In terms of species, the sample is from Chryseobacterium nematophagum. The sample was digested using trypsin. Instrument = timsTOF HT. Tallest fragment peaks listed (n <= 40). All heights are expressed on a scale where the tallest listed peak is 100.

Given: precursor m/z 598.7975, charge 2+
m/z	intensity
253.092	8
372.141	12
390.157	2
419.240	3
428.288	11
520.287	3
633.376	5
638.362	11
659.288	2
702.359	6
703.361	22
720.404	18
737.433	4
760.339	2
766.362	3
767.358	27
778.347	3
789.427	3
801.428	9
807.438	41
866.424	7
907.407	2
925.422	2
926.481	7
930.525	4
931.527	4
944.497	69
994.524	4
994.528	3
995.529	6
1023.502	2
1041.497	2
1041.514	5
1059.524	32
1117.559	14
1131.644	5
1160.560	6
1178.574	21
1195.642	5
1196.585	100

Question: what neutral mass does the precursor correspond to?
Multiplying (m/z − 1.00728) by 2 gives a neutral mass of 1195.580 Da.

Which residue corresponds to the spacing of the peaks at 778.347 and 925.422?
The spacing comes out at 147.075. That corresponds to phenylalanine (F), residue mass 147.068.

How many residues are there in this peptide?
It has 10 residues.

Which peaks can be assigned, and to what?
- parent, 1196.585
- y8, 944.497
- y7, 807.438
- y9, 1059.524
- y6, 720.404
- b3-H2O, 372.141
- b2, 253.092
- y8-H2O, 926.481
- y5, 633.376
- y9-H2O, 1041.514
- y4, 520.287
- y7-H2O, 789.427
- b7, 778.347
- y3, 419.240
- b7-H2O, 760.339
- b8, 925.422
- b8-H2O, 907.407
- b3, 390.157
- b6-H2O, 659.288

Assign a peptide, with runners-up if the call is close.
HDHSSLTFPR
Est. probability: 99%

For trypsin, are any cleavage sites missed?
No missed cleavages.

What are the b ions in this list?
b2, b3, b7 and b8.

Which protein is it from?
OmpA family protein (D1632_04170, A0A3M7LHT4), residues 142 to 151; it is shared, with other genes numbering 1.